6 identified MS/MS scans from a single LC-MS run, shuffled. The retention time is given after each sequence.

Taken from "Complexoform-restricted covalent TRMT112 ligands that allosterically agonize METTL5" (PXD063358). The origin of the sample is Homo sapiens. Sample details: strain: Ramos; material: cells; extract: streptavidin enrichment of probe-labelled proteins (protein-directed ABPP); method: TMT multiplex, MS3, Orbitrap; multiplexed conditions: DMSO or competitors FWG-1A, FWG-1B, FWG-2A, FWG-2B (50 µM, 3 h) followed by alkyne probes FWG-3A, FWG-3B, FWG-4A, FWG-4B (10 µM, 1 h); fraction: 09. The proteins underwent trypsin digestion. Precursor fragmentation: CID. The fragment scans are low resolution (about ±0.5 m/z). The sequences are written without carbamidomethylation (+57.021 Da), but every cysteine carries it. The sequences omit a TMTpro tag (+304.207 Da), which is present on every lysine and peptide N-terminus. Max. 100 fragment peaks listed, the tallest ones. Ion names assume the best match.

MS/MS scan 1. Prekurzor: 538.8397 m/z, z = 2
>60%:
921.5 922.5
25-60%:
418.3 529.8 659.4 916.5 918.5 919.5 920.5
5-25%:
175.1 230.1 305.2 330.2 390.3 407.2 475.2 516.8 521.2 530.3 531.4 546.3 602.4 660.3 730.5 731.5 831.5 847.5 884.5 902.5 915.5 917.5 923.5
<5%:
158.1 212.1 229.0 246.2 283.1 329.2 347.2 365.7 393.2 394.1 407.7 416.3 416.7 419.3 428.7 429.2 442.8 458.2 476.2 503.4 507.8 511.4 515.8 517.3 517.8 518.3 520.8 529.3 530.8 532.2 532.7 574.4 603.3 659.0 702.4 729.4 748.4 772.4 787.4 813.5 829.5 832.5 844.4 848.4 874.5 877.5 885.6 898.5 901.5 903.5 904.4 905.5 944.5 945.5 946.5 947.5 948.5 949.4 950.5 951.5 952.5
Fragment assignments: y1 +R at 175.1; y2 +A at 246.2; y5 +GAT at 475.2; y6 +A at 546.3; y7 +L at 659.4; b2 +LL at 531.4; b3 +A at 602.4; b5 +GA at 730.5; b6 +T at 831.5; b7 +A at 902.5; b6-H2O at 813.5; b7-H2O at 884.5; a1 at 390.3; b1 or y4 at 418.3; prec-H2O²⁺ at 529.8; y5 M+1 at 476.2; b2 M+1 at 532.2; b3 M+1 at 603.3; y7 M+1 at 660.3; b5 M+1 at 731.5; b6 M+1 at 832.5; b7-H2O M+1 at 885.6; b7 M+1 at 903.5
Possible peptides:
1) LLAGATAR (0.99)
tR = 33.7 min

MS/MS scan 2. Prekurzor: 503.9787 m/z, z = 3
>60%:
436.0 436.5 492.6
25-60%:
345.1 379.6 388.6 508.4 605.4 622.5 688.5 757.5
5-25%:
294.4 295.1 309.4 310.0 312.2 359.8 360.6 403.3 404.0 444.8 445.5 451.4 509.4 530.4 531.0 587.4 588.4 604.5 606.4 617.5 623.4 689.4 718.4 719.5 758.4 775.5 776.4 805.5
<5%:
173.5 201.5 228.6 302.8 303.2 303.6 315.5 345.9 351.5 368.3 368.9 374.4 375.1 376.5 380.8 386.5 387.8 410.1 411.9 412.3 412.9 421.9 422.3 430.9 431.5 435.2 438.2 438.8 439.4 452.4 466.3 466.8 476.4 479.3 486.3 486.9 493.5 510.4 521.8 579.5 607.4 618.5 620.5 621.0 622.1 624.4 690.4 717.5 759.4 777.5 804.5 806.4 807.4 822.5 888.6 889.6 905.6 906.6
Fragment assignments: y1 +K at 451.4; y2 +G at 508.4; y3 +N at 622.5; y4²⁺ +L at 368.3; y5²⁺ +S at 411.9; b3 +AQL at 617.5; b4 +A at 688.5; b4²⁺ at 345.1; b5 +S at 775.5; b5²⁺ at 388.6; b6 +L at 888.6; b6²⁺ at 444.8; b8²⁺ +NG at 530.4; y3-H2O at 604.5; y3-NH3 at 605.4; y5-NH3 at 805.5; b6-H2O²⁺ at 436.0; y1 M+1 at 452.4; y2 M+1 at 509.4; y3-NH3 M+1 at 606.4; b3 M+1 at 618.5; y3 M+1 at 623.4; b4 M+1 at 689.4; b5 M+1 at 776.4; y5-NH3 M+1 at 806.4; b6 M+1 at 889.6
Possible peptides:
1) AQLASLNGK (0.99)
tR = 47.7 min

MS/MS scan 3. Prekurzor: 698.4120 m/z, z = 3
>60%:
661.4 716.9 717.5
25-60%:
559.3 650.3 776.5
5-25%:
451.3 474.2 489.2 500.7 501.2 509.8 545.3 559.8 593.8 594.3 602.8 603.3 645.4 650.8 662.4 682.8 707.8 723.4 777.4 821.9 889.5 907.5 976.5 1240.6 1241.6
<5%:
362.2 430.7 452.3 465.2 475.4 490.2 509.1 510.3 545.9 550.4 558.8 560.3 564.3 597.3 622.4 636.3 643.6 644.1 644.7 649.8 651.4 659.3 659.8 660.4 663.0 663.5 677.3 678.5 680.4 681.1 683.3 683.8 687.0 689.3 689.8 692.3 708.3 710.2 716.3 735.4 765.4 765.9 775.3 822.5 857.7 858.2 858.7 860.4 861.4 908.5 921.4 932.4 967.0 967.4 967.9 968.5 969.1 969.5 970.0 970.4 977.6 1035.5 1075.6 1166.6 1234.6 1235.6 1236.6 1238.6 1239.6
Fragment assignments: y1 +K at 451.3; y2 +I at 564.3; y3 +P at 661.4; y4 +D at 776.5; y5 +L at 889.5; y6 +S at 976.5; y6²⁺ at 489.2; y7 +V at 1075.6; b4 at 723.4; b5 +H at 860.4; b7²⁺ +SA at 509.8; b8²⁺ +V at 559.3; b9²⁺ +S at 602.8; b11²⁺ +LD at 716.9; b12²⁺ +P at 765.4; b13²⁺ +I at 821.9; b9-H2O²⁺ at 593.8; b10-H2O²⁺ at 650.3; b7-H2O²⁺ or y11-H2O³⁺ at 500.7; y1 M+1 at 452.3; y3 M+1 at 662.4; y4 M+1 at 777.4; b5 M+1 at 861.4; y6 M+1 at 977.6
Possible peptides:
1) SIAFHSAVSLDPIK (0.99)
tR = 82.8 min

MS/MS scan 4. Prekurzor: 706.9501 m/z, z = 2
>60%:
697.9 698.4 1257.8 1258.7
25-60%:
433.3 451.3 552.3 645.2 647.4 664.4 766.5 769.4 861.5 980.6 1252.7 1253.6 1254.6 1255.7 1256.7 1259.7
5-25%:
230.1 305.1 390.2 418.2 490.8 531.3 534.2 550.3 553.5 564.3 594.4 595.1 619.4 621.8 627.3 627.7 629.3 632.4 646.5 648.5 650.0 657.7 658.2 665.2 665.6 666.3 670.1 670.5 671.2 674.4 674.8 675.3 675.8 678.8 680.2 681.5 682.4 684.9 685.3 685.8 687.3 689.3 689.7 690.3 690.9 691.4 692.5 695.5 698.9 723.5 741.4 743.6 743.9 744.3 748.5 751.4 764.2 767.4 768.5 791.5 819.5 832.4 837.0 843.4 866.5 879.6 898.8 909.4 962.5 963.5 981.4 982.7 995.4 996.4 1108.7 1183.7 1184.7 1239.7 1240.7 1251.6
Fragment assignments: y1 +K at 451.3; y2 +T at 552.3; y4 +TL at 766.5; y5 +I at 879.6; y6 +T at 980.6; y6²⁺ at 490.8; b2 +QT at 534.2; b3 +I at 647.4; b5 +TL at 861.5; b6 +T at 962.5; b3-H2O at 629.3; a3 at 619.4; b1 or y1-H2O at 433.3; b4 or y4-H2O at 748.5; prec-H2O²⁺ at 698.4; y2 M+1 at 553.5; y4 M+1 at 767.4; y6 M+1 at 981.4
Possible peptides:
1) QTITLTK (0.99)
tR = 48.9 min

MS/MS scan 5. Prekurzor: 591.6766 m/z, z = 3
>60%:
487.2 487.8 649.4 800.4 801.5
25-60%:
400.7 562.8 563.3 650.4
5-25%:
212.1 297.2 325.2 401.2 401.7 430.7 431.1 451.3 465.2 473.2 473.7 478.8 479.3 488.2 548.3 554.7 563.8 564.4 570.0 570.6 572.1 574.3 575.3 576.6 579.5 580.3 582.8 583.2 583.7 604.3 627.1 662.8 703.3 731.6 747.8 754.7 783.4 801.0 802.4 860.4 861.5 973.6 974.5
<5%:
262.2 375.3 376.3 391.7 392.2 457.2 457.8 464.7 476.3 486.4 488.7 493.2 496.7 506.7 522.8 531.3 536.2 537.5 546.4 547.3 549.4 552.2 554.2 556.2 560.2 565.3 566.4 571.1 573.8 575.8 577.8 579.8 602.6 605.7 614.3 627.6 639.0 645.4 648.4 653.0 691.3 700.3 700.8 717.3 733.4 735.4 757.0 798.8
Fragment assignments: y2 +SR at 262.2; y3 +I at 375.3; y4 +T at 476.3; y5 +Q at 604.3; y6 +V at 703.3; y7 +P at 800.4; y7²⁺ at 400.7; y10²⁺ +PNI at 563.3; b1 +S at 392.2; b2 +S at 479.3; b6 at 860.4; b7 +I at 973.6; b7²⁺ at 487.2; y7-NH3 at 783.4; b9-H2O²⁺ at 576.6; a2 at 451.3; b4 or b10²⁺ at 649.4; b7 M+1 at 974.5
Possible peptides:
1) SSGLPNIPVQTISR (0.99)
tR = 72.3 min

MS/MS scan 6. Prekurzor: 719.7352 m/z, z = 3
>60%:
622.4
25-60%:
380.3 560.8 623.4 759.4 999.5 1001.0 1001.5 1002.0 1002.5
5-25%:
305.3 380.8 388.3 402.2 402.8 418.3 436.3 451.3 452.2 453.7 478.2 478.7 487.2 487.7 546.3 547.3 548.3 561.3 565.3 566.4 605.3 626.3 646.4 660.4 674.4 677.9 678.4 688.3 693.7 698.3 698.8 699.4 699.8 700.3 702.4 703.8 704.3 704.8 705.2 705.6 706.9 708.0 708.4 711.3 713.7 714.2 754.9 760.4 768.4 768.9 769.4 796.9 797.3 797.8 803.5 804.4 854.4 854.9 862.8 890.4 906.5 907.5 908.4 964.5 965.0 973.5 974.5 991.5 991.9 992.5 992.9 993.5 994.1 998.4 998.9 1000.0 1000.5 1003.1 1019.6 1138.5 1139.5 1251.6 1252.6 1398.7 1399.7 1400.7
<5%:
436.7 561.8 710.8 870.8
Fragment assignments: y1 +K at 451.3; y2 +N at 565.3; y3 +G at 622.4; y4 +H at 759.4; y4²⁺ at 380.3; y5 +F at 906.5; y5²⁺ at 453.7; y6 +L at 1019.6; y9²⁺ +STF at 677.9; b1 +L at 418.3; b2 +Q at 546.3; b3 +Q at 674.4; b4 +E at 803.5; b5 +S at 890.4; b6 +T at 991.5; b7 +F at 1138.5; b8 +L at 1251.6; b9 +F at 1398.7; b10²⁺ +H at 768.9; b11²⁺ +G at 796.9; b12²⁺ +N at 854.4; y2-NH3 at 548.3; b6-H2O at 973.5; b6-H2O²⁺ at 487.2; b7-H2O²⁺ at 560.8; a3 at 646.4; y1 M+1 at 452.2; y2 M+1 at 566.4; y3 M+1 at 623.4; y4 M+1 at 760.4; b4 M+1 at 804.4; y5 M+1 at 907.5; b6-H2O M+1 at 974.5; b8 M+1 at 1252.6
Possible peptides:
1) LQQESTFLFHGNK (0.99)
tR = 70.0 min